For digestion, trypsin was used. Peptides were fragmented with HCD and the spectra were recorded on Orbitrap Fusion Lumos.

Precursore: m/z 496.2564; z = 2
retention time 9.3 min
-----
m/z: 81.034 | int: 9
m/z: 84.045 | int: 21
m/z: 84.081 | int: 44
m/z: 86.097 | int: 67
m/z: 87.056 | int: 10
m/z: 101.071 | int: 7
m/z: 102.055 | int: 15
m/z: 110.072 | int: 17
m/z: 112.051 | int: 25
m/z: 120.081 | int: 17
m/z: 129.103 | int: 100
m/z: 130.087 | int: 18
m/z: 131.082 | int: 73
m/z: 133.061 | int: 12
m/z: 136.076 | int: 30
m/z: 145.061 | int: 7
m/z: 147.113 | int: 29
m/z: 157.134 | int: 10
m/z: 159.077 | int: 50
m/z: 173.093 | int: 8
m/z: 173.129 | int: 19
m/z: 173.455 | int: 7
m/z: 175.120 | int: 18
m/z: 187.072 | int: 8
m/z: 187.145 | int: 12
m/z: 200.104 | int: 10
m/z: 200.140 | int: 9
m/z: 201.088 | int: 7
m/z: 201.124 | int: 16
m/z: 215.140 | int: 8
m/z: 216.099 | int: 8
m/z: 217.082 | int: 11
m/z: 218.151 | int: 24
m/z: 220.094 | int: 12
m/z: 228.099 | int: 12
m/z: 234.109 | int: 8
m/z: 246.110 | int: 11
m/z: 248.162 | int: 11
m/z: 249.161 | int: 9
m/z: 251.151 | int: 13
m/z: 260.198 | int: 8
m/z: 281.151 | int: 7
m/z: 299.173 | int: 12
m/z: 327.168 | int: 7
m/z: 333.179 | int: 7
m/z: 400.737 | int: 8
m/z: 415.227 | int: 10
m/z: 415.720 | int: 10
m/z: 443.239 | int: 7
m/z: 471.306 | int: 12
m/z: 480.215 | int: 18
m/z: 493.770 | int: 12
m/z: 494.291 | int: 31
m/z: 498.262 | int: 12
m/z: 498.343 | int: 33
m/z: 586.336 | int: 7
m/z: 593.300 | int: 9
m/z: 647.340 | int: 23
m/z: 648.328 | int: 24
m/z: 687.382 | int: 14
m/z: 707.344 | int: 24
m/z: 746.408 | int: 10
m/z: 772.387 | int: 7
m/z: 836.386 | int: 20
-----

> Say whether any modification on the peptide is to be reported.
No, nothing to report.

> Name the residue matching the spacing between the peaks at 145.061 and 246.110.
Difference 101.049, in line with threonine (T) (residue mass 101.048).

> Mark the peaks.
147.113	y1 +K
218.151	y2 +A
647.340	y6
746.408	y7 +V
145.061	b2 +SG
246.110	b3 +T
129.103	y1-H2O
130.087	y1-NH3
200.140	y2-H2O
201.124	y2-NH3
415.720	y8-NH3++
228.099	b3-H2O
327.168	b4-H2O
84.081	Imm-K-NH3
87.056	Imm-N

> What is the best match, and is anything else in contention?
  SGTVTNDVAK | 99%

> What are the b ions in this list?
b2 and b3.

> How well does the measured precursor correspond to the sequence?
The m/z should be 496.2564 in theory, so the error is +0.1 ppm.

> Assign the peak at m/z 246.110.
m/z 246.110 is b3: the first 3 residues (SGT), charge 1+.

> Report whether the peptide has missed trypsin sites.
No site was missed.